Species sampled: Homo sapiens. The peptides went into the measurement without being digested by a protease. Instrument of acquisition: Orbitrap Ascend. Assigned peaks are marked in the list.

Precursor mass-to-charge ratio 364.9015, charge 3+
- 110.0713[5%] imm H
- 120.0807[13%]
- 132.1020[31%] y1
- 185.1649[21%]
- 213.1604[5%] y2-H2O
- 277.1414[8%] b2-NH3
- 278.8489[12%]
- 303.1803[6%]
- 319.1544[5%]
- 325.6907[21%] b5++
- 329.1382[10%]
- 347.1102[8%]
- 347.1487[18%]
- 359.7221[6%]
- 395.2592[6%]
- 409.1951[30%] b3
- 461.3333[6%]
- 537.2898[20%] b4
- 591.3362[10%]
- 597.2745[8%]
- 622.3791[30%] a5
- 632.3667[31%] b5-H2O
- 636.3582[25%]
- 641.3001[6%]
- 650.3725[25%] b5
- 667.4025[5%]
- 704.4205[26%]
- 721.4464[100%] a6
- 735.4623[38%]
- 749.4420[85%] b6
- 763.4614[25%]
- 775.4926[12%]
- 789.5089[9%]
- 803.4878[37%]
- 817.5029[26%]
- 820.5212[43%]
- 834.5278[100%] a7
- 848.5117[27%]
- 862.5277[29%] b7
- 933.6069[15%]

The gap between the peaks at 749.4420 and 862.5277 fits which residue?
The residue matching the gap of 113.0857 is leucine or isoleucine (L/I), residue mass 113.0841.

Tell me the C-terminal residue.
L/I (leucine or isoleucine).

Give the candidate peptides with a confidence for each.
RHDKIVIVL
Estimated confidence: confident

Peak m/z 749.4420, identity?
m/z 749.4420 is assigned as b6, that is, the first 6 residues (RHDKIV), charge 1+.

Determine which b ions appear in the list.
b3, b4, b5, b6 and b7.